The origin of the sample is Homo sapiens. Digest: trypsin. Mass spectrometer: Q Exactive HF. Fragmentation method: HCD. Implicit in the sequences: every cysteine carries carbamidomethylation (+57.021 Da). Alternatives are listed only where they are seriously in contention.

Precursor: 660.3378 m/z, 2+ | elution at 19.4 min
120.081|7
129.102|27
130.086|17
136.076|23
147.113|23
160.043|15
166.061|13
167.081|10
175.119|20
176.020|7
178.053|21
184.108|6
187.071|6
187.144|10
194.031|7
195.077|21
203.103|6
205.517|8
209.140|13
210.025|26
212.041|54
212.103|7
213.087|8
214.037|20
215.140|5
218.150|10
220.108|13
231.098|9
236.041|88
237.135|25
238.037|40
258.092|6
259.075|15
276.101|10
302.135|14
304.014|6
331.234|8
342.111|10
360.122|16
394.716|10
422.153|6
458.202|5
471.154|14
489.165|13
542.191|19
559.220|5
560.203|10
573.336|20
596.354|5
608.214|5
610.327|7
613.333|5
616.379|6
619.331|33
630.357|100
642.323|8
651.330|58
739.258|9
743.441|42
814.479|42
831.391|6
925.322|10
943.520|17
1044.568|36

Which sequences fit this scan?
- QM[Oxidation]TEAIGPSTIR - 99%

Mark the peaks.
y6	630.357
prec-H2O++	651.330
y8	814.479
y7	743.441
y10	1044.568
y1	175.119
y5	573.336
y9	943.520
b3-NH3	360.122
b2-NH3	259.075
internal-TEA	302.135
b4-NH3	489.165
b2	276.101
b5-NH3	560.203
b2-CH4SO	212.103
b2-H2O	258.092
y6-NH3	613.333
b5-H2O	559.220

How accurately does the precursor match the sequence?
Error in ppm: +4.5 (calculated m/z 660.3348).